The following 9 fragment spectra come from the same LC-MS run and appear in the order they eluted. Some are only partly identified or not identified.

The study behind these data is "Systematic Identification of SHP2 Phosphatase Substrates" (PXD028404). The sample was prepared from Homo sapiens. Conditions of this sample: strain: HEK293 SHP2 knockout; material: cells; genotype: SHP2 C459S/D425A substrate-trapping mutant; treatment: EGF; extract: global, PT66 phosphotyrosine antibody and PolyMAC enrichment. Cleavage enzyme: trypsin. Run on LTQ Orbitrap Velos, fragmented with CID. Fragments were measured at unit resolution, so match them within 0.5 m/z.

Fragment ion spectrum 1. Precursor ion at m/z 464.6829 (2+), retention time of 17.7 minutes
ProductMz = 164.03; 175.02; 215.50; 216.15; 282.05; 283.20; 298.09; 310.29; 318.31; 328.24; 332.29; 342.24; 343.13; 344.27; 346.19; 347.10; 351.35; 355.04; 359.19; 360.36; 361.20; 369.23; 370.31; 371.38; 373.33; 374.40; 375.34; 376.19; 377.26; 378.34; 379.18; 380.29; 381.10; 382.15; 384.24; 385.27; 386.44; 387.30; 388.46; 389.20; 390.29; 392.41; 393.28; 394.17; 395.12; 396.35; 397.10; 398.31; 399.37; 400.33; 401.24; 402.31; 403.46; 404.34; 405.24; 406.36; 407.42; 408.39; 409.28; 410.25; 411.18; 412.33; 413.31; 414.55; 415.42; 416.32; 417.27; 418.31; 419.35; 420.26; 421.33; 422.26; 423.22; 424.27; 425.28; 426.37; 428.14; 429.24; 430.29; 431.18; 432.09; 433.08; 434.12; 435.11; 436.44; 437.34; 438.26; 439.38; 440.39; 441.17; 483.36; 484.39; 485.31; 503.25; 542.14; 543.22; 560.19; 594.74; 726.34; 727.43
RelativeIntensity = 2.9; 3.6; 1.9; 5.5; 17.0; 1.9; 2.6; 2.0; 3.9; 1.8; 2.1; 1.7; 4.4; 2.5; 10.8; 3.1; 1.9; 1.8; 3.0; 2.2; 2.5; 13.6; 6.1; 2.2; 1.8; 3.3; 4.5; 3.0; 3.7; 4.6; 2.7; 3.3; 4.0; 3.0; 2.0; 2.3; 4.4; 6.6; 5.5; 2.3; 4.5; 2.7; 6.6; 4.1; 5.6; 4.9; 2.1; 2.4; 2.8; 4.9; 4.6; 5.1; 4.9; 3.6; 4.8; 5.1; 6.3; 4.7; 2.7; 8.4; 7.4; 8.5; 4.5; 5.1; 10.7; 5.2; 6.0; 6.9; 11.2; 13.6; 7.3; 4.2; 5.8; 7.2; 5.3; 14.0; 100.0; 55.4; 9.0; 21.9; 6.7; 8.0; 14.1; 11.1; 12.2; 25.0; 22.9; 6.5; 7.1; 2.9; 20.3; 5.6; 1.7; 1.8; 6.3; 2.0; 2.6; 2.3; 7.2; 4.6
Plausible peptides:
1) DSY[+79.9663]GGPPR - fairly confident, 85%
2) DS[+79.9663]YGGPPR - doubtful, 15%
The fragments leave the site open.
Modifications: phosphorylation on Y3
Elemental formula: C36H54N11O16P
Monoisotopic mass: 927.3488 Da
Bonds covered: 3 of 7
Fragment assignments (first sequence):
ion	m/z
y3	369.23
y4	426.37
y5	483.36
b5	560.19
b3-H2O	428.14
b5-H2O	542.14
y5 iso1	484.39
b5-H2O iso1	543.22

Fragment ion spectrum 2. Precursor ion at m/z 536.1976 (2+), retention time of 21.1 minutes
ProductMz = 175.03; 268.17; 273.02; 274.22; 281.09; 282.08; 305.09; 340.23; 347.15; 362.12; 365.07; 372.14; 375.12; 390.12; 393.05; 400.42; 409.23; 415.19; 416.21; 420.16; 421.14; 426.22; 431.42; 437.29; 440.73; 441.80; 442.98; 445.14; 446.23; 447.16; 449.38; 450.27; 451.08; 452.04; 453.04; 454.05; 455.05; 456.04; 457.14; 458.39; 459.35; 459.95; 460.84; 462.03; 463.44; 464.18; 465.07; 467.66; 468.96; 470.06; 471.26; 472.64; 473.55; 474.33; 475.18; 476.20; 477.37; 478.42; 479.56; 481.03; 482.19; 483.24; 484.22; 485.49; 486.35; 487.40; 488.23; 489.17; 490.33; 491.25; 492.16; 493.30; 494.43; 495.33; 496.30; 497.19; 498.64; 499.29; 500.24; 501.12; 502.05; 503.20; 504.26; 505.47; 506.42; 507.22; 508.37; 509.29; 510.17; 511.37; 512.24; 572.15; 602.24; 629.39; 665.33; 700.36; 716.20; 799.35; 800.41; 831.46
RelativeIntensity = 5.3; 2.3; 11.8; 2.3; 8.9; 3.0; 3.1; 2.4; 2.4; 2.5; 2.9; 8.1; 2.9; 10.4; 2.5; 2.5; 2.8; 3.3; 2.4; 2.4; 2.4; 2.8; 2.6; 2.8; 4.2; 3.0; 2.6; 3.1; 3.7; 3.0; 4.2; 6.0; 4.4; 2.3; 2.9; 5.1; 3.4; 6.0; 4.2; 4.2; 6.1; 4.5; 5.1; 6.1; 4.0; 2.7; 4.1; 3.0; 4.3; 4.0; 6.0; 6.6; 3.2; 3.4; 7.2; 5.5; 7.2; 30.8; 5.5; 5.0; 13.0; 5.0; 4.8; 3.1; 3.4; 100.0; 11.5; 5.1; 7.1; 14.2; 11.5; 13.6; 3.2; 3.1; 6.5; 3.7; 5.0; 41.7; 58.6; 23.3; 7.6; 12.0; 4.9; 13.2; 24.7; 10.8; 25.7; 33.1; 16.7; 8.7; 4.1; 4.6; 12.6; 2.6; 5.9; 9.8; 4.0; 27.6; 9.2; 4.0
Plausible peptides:
1) SPEEEGAVS[+79.9663]S - fairly confident, 85%
2) SPEEEGAVSS[+79.9663] - doubtful, 10%
The fragments leave the site open.
Modifications: phosphorylation on S9
Elemental formula: C39H63N10O23P
Monoisotopic mass: 1070.3805 Da
Bonds covered: 3 of 9
Protein's organism: Homo sapiens
Fragment assignments (first sequence):
ion	m/z
y2	273.02
y3	372.14
y5	500.24
b7	700.36
b8	799.35
y2-H3PO4	175.03
y5-H2O	482.19
a4	415.19
precursor-H3PO4 2+	487.40
y5-H2O iso1	483.24
y5 iso1	501.12
b8 iso1	800.41

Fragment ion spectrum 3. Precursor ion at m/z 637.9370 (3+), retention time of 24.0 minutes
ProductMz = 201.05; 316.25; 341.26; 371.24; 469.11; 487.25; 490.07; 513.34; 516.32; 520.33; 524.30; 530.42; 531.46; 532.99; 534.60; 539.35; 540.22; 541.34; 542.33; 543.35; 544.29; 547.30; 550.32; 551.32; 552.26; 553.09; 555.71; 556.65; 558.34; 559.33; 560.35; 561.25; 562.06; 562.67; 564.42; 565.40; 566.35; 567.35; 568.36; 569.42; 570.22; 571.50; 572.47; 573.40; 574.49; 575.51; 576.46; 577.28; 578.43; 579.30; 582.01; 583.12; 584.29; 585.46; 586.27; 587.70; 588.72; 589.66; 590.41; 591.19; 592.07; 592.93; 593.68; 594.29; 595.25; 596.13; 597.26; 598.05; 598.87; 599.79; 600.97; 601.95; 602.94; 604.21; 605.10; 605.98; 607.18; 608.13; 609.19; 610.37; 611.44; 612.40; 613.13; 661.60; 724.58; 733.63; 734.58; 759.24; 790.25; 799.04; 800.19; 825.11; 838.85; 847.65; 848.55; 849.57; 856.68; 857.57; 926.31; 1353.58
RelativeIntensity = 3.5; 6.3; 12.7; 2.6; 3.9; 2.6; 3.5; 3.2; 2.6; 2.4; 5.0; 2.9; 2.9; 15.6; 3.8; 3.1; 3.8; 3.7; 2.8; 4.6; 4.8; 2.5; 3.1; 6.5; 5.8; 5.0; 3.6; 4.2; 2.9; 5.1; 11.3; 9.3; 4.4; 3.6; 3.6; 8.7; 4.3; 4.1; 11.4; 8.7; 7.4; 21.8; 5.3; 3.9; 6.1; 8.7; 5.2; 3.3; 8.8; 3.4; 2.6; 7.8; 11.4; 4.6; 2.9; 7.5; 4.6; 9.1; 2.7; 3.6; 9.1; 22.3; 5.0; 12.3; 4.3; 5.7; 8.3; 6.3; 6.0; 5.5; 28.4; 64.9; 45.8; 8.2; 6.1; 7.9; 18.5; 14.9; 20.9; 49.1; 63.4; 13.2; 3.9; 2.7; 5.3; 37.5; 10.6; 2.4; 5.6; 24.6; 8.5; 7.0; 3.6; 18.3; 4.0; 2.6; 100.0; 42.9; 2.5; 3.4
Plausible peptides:
1) AEDMY[+79.9663]SAQSHQAATPPK - fairly confident, 90%
Modifications: phosphorylation on Y5
Elemental formula: C77H119N22O31PS
Monoisotopic mass: 1910.7870 Da
Bonds covered: 10 of 16
Protein's organism: Homo sapiens
Fragment assignments:
ion	m/z
y3	341.26
y5	513.34
y6	584.29
y10 2+	532.99
y11 2+	568.36
y12 2+	611.44
y13 2+	733.63
y14 2+	799.04
y15 2+	856.68
y15 3+	571.50
b2	201.05
b3	316.25
b10 2+	600.97
b6-H2O	759.24
b10-H2O 2+ or b10-NH3 2+	592.07
y6 iso1	585.46

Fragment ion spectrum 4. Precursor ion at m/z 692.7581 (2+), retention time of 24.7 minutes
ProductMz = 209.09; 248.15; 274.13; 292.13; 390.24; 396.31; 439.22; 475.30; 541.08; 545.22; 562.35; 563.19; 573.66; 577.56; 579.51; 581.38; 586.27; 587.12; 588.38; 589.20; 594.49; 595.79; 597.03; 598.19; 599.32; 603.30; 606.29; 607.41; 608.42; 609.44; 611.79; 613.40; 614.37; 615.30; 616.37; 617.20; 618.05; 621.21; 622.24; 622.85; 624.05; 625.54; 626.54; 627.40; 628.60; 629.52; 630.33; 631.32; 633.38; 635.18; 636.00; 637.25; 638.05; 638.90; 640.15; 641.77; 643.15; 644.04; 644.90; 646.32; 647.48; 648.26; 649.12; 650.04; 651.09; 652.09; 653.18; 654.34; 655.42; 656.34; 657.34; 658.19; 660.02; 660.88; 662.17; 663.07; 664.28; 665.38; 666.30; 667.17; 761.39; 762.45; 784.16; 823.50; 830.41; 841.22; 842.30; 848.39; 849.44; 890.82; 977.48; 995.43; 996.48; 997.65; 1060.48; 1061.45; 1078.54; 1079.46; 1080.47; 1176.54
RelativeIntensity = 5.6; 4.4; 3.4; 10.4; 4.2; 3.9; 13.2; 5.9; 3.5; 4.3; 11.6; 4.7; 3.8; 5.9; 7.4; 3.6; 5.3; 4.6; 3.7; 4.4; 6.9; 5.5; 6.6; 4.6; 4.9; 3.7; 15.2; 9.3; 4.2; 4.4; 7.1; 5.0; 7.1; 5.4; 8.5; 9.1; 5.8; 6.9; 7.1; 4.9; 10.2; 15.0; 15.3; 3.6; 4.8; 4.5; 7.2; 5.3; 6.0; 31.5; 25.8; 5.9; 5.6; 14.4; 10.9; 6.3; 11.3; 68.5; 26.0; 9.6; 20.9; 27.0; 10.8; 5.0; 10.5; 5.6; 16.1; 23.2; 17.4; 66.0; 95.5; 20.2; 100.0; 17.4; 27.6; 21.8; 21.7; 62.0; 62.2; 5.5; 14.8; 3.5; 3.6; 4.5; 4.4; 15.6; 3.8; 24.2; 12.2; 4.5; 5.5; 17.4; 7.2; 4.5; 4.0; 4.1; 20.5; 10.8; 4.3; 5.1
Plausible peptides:
1) AHT[+79.9663]FSAQSGY[+79.9663]R - fairly confident, 90%
2) AHT[+79.9663]FSAQS[+79.9663]GYR - doubtful, 5%
The fragments leave the site open.
Modifications: phosphorylation on T3 and phosphorylation on Y10
Elemental formula: C53H79N17O23P2
Monoisotopic mass: 1383.5010 Da
Bonds covered: 7 of 10
Protein's organism: Homo sapiens
Fragment assignments (first sequence):
ion	m/z
y3	475.30
y4	562.35
y6	761.39
y7	848.39
y8	995.43
y9	1176.54
y10 2+	657.34
b2	209.09
b3	390.24
b5	624.05
b7	823.50
y4-NH3	545.22
y7-H2O	830.41
y8-H2O	977.48
y9-H3PO4	1078.54
b3-H3PO4	292.13
b4-H3PO4	439.22
b5-H2O	606.29
precursor-H3PO4 2+	644.04
y4 iso1	563.19
y6 iso1	762.45
y7 iso1	849.44
y8 iso1	996.48
y9-H3PO4 iso1	1079.46

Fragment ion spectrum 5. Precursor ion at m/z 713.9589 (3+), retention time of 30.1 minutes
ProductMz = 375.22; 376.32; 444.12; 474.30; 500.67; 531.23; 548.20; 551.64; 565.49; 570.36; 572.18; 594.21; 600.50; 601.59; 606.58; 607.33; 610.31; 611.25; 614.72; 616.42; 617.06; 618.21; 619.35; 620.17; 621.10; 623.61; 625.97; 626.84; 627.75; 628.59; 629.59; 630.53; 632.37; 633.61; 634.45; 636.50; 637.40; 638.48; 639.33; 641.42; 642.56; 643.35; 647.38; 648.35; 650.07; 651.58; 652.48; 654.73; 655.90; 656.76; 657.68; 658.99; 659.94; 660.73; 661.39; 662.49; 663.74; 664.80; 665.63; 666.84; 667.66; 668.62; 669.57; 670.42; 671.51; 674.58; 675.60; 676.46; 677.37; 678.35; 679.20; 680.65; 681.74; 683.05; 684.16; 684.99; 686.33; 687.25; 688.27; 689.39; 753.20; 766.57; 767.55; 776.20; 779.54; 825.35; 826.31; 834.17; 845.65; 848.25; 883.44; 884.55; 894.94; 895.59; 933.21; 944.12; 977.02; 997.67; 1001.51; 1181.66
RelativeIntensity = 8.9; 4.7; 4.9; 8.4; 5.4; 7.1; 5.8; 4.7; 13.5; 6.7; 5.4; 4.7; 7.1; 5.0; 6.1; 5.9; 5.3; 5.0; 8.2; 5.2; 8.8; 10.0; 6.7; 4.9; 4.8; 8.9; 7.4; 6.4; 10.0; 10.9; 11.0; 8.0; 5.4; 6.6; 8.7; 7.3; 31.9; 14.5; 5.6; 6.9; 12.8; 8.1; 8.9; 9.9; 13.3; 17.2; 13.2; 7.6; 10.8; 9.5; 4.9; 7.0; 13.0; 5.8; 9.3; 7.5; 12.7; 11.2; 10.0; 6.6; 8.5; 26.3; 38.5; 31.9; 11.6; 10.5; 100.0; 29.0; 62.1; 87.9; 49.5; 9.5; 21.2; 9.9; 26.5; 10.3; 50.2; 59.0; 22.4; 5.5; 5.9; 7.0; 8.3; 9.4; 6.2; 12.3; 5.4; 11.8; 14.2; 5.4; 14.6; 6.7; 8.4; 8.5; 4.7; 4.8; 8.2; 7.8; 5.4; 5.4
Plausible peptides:
1) RTADSSSS[+79.9663]EDEEEYVVEK - tentative, 40%
2) RTADSSS[+79.9663]SEDEEEYVVEK - doubtful, 30%
3) RTADS[+79.9663]SSSEDEEEYVVEK - doubtful, 15%
4) RTADSS[+79.9663]SSEDEEEYVVEK - doubtful, 10%
The fragments leave the site open.
Protein's organism: Homo sapiens
Fragment assignments (first sequence):
ion	m/z
y3	375.22
y4	474.30
y5	637.40
y7	895.59
y9 2+	570.36
b4	444.12
b5	531.23
b6	618.21
b9	1001.51
b11 2+	623.61
b15 2+	883.44
y11-H3PO4 2+	669.57
b7-H2O or b12 2+	687.25
b14 2+ or b15-H3PO4 2+	834.17
precursor-H3PO4 3+	681.74
y5 iso1	638.48

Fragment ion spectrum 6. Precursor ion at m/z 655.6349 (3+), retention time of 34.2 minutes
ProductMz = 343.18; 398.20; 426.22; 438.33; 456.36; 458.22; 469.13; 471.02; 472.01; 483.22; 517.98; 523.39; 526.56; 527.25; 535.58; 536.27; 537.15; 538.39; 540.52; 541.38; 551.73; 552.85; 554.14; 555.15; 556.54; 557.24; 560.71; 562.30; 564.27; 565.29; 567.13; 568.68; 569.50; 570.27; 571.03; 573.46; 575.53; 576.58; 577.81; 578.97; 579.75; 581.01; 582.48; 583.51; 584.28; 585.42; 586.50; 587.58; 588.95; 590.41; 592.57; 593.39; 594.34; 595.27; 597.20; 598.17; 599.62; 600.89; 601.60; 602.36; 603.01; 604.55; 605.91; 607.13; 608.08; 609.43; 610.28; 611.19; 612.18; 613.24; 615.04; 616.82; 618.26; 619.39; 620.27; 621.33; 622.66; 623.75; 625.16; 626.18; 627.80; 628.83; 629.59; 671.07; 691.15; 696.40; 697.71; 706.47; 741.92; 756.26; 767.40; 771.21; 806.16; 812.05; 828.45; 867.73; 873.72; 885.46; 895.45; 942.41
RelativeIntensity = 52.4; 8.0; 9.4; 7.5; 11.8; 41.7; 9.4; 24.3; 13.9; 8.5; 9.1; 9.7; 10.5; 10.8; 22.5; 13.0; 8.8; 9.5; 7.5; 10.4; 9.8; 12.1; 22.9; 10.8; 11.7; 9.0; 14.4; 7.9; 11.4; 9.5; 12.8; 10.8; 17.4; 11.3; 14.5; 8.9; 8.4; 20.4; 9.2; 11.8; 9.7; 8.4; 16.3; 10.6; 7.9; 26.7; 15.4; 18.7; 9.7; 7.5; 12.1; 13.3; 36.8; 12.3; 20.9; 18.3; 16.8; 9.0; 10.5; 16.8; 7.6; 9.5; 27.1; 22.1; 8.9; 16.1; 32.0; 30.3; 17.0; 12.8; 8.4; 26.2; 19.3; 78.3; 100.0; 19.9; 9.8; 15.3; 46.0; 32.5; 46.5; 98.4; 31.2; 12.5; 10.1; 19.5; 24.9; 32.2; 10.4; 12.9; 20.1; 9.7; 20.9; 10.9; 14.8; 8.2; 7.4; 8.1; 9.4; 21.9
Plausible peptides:
1) GPEAAGAAAAQQGGY[+79.9663]EIPAR - confident, 99%
Modifications: phosphorylation on Y15
Elemental formula: C80H126N25O31P
Monoisotopic mass: 1963.8789 Da
Bonds covered: 13 of 19
Protein's organism: Homo sapiens
Fragment assignments:
ion	m/z
y3	343.18
y4	456.36
y5	585.42
y6	828.45
y7	885.46
y8	942.41
y12 2+	671.07
y13 2+	706.47
y14 2+	741.92
b5	426.22
b6	483.22
b7	554.14
b8	625.16
b9	696.40
b10	767.40
b11	895.45
b17 2+	812.05
y4-H2O	438.33
b7 iso1	555.15

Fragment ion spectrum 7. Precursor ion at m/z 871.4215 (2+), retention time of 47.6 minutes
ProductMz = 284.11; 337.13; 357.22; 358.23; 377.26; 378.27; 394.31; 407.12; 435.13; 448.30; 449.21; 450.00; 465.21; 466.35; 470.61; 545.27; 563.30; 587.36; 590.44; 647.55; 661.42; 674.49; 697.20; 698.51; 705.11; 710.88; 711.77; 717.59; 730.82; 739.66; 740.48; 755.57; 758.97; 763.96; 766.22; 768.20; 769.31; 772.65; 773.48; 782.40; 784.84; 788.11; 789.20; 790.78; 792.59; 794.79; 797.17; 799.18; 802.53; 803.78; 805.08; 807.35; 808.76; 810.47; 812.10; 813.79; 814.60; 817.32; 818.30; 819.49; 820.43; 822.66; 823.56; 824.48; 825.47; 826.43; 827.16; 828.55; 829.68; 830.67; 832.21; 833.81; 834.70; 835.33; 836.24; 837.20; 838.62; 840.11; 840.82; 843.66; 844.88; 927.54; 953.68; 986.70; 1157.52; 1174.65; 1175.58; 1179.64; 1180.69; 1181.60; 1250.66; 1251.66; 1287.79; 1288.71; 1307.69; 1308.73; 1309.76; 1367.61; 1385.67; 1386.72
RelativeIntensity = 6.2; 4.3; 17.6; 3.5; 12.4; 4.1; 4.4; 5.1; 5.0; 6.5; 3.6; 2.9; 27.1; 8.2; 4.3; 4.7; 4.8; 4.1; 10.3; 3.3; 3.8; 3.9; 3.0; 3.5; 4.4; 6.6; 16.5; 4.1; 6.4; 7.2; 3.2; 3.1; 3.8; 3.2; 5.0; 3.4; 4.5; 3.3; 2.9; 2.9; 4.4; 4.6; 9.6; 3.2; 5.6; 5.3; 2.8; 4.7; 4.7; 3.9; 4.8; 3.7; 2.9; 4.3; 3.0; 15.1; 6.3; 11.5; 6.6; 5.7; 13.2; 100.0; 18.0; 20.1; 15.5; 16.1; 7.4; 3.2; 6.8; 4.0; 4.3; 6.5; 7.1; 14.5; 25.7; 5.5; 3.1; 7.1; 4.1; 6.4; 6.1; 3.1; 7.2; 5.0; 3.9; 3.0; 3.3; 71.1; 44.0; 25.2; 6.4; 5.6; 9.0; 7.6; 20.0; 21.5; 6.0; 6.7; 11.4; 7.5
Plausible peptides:
1) S[+79.9663]PGLGAPEEPQEIPLK - confident, 99%
Modifications: phosphorylation on S1
Elemental formula: C74H121N18O28P
Monoisotopic mass: 1740.8335 Da
Bonds covered: 6 of 15
Protein's organism: Homo sapiens
Fragment assignments:
ion	m/z
y3	357.22
y7	824.48
y10	1179.64
y10 2+	590.44
y11	1250.66
y12	1307.69
b4	435.13
b6	563.30
b8	789.20
b13	1385.67
b4-H3PO4	337.13
b5-H3PO4	394.31
b6-H3PO4	465.21
b6-H2O	545.27
b9-H3PO4	820.43
b12-H3PO4	1174.65
b13-H2O	1367.61
a4	407.12
precursor-H3PO4 2+	822.66
y3 iso1	358.23
b6-H3PO4 iso1	466.35
y10 iso1	1180.69
y11 iso1	1251.66
b13 iso1	1386.72

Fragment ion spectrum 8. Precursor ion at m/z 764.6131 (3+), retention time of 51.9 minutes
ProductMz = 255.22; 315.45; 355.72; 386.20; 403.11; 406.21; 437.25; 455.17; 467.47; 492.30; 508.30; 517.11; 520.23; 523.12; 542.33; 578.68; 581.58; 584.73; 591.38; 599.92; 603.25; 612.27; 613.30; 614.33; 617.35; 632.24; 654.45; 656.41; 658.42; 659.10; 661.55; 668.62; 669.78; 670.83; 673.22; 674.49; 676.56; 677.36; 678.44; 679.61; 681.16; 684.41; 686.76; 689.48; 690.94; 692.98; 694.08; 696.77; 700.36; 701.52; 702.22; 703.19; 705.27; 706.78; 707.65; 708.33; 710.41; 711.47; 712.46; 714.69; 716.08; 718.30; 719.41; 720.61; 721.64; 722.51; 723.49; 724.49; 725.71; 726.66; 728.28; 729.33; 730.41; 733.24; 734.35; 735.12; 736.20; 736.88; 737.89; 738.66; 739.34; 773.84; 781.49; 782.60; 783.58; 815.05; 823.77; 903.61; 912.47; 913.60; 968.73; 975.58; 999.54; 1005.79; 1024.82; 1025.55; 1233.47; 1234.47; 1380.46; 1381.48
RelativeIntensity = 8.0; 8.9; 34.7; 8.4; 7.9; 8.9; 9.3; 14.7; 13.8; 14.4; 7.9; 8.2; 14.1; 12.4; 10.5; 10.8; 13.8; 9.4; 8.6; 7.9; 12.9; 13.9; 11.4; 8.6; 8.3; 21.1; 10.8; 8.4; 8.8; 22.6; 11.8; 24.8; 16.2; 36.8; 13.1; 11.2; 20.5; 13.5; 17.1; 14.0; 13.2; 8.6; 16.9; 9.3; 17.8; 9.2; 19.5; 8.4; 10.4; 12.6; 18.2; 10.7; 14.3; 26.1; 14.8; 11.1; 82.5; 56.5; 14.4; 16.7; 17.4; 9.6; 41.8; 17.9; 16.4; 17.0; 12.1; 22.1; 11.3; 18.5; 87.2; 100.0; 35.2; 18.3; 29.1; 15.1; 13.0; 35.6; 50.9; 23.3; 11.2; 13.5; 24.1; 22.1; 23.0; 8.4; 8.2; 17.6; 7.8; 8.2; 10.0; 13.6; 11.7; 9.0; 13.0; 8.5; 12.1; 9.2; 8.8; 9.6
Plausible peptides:
1) DNDS[+79.9663]ESDY[+79.9663]M[+15.9949]FMAPGAGAIPK - tentative, 60%
2) DNDSES[+79.9663]DY[+79.9663]M[+15.9949]FMAPGAGAIPK - doubtful, 25%
3) DNDS[+79.9663]ES[+79.9663]DYM[+15.9949]FMAPGAGAIPK - doubtful, 5%
The fragments leave the site open.
Protein's organism: Homo sapiens
Fragment assignments (first sequence):
ion	m/z
y8	710.41
y8 2+	355.72
y9	781.49
y10	912.47
b6	728.28
b10	1380.46
b10 2+	690.94
b18 2+ or b19-H3PO4 2+	1024.82

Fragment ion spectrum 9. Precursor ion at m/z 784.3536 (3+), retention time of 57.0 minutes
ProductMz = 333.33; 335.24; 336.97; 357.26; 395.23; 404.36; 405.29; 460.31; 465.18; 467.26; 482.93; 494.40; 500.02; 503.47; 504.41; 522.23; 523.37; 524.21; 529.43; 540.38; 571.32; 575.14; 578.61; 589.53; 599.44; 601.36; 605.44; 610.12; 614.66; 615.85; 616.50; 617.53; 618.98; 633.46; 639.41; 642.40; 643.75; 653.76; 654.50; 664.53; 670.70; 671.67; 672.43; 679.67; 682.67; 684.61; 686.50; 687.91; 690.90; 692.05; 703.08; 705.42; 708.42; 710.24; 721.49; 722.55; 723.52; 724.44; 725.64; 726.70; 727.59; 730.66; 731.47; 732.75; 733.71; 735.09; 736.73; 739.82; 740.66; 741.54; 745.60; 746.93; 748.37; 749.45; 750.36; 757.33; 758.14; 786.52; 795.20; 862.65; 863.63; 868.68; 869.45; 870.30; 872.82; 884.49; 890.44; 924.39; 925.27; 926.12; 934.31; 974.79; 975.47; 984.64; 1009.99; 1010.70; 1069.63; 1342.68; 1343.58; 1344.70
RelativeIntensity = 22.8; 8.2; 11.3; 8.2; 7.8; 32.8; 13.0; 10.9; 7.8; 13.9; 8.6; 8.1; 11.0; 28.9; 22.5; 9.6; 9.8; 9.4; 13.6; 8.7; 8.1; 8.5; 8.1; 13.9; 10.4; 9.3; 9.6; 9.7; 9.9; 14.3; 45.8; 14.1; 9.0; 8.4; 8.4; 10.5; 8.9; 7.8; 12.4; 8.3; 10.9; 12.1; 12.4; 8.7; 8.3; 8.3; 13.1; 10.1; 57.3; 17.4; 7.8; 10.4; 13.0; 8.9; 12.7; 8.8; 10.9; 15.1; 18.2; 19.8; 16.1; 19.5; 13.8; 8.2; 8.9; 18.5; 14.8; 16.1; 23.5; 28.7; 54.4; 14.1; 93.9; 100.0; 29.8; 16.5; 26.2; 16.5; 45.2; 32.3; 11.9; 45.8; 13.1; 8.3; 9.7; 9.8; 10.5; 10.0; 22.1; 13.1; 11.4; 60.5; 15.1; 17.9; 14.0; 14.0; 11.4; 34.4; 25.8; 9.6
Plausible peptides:
1) QGPGAESEDLY[+79.9663]DFVFIVAGEK - fairly confident, 90%
Modifications: phosphorylation on Y11
Elemental formula: C103H152N23O38P
Monoisotopic mass: 2350.0406 Da
Bonds covered: 10 of 20
Protein's organism: Homo sapiens
Fragment assignments:
ion	m/z
y3	333.33
y4	404.36
y5	503.47
y6	616.50
y8	862.65
y11 2+	684.61
b6	540.38
b10	984.64
b11 2+	614.66
b12	1342.68
b13 2+	745.60
b14 2+	795.20
b15 2+	868.68
b16 2+	925.27
b17 2+	974.79
b6-NH3	523.37
y6-NH3 or a7	599.44
y6 iso1	617.53
y8 iso1	863.63
b12 iso1	1343.58